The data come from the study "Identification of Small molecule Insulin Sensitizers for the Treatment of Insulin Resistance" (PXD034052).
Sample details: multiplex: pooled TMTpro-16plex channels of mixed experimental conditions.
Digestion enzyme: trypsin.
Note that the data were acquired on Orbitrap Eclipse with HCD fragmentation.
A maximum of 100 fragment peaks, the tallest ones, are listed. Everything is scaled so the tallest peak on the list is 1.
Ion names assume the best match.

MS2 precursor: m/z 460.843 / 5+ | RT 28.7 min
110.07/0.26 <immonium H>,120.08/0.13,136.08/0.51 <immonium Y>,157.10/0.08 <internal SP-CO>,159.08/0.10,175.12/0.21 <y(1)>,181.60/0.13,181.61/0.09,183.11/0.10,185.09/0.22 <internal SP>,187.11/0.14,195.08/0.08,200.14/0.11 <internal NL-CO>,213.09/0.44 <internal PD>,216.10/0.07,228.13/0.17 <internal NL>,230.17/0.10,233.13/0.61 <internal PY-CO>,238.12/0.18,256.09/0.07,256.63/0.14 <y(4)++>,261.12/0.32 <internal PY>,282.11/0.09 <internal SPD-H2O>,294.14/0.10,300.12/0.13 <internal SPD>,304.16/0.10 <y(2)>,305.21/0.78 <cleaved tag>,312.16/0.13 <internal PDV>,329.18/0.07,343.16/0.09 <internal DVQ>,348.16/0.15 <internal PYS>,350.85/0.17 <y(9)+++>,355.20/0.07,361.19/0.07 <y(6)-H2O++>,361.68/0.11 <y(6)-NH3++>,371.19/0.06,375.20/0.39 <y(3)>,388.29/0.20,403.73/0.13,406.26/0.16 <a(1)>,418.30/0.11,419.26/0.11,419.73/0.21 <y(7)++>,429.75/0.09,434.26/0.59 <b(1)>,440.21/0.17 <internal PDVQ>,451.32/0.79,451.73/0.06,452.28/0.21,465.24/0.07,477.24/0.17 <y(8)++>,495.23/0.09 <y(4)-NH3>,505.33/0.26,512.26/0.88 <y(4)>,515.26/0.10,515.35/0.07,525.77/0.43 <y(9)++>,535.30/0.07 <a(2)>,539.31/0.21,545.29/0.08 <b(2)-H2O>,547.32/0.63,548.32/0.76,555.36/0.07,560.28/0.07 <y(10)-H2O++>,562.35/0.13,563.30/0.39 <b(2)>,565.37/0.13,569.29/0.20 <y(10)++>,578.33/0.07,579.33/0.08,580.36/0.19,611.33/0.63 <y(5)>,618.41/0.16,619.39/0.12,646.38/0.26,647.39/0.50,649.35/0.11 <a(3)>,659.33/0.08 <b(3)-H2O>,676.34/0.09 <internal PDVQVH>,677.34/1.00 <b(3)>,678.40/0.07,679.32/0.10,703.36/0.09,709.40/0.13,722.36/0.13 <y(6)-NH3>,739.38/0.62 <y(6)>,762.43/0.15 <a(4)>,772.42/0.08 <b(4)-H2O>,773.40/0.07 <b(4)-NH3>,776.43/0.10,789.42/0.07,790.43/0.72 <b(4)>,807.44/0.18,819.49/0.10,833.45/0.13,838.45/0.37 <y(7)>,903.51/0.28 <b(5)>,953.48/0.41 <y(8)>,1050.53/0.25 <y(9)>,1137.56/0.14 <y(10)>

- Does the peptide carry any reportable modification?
  Yes. To be listed: a TMTpro tag on the N-terminus.

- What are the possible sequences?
  [TMTpro]-EENLIPYSPDVQVHAER
Est. probability: 0.99

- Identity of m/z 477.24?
  The ion y(8)++ accounts for m/z 477.24: the last 8 residues (DVQVHAER), charge 2+.

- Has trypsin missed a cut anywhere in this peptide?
  None were missed.